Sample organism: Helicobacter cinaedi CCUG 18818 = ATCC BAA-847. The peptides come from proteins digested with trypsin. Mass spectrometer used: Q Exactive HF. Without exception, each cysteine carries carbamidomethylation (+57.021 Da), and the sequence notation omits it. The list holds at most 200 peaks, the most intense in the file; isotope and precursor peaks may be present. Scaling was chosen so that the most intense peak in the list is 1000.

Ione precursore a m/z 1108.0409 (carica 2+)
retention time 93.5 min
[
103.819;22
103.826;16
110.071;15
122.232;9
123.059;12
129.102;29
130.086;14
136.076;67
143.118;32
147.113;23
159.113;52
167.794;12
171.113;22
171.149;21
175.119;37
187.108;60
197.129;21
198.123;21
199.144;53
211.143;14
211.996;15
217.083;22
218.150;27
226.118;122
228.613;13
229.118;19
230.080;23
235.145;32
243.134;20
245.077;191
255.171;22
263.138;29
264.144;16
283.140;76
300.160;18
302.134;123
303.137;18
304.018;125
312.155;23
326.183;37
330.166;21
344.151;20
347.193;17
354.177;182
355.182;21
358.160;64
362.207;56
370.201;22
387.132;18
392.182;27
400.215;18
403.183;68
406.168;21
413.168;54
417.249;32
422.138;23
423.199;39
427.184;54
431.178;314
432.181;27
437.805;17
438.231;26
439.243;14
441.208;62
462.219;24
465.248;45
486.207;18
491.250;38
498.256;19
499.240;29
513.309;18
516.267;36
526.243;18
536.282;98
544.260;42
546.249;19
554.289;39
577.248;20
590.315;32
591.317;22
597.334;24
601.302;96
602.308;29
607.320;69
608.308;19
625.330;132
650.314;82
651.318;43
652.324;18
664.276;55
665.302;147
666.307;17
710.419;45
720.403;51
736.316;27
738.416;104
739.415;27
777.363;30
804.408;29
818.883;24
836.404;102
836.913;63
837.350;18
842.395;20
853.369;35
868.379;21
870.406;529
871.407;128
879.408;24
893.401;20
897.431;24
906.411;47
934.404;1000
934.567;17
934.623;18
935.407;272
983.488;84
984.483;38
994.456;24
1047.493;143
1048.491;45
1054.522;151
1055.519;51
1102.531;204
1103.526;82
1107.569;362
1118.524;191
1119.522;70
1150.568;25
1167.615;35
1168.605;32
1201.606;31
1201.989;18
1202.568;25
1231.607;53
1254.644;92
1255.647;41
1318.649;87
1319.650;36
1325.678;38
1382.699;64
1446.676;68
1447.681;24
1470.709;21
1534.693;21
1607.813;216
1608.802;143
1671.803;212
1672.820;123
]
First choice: SVDEIPQGASIAIPGDASNM(ox)AR (very strong)
Chemical formula: C91H151N27O35S; Calculated mass: 2214.0587 Da; Error: +3.9 ppm; Explained intensity: 59%; Bond coverage: 12 of 21; Protein's organism: Helicobacter cinaedi; Residues the ladder does not order: S1-V2, P6-A9, G15-D16, A17-A21
Labelled peaks: 159.113 (a2), 175.119 (y1), 187.108 (b2), 283.140 (PQG internal), 302.134 (b3), 303.137 (b3 13C), 354.177 (PQGA internal), 355.182 (PQGA internal 13C), 358.160 (DEI internal), 403.183 (a4), 413.168 (b4-H2O), 431.178 (b4), 432.181 (b4 13C), 441.208 (PQGAS internal), 516.267 (a5), 526.243 (b5-H2O), 544.260 (b5), 554.289 (PQGASI internal), 601.302 (y6-CH4SO), 602.308 (y6-CH4SO 13C), 665.302 (y6), 666.307 (y6 13C), 804.408 (y17-CH4SO++), 836.404 (y17++), 836.913 (y17++ 13C), 837.350 (y8), 870.406 (y9-CH4SO), 871.407 (y9-CH4SO 13C), 879.408 (b9-H2O), 897.431 (b9), 934.404 (y9), 935.407 (y9 13C), 983.488 (y10-CH4SO), 984.483 (y10-CH4SO 13C), 1047.493 (y10), 1048.491 (y10 13C), 1054.522 (y11-CH4SO), 1055.519 (y11-CH4SO 13C), 1118.524 (y11), 1119.522 (y11 13C), 1150.568 (b12-H2O), 1167.615 (y12-CH4SO), 1231.607 (y12), 1254.644 (y13-CH4SO), 1255.647 (y13-CH4SO 13C), 1318.649 (y13), 1319.650 (y13 13C), 1325.678 (y14-CH4SO), 1382.699 (y15-CH4SO), 1607.813 (y17-CH4SO), 1671.803 (y17), 1672.820 (y17 13C)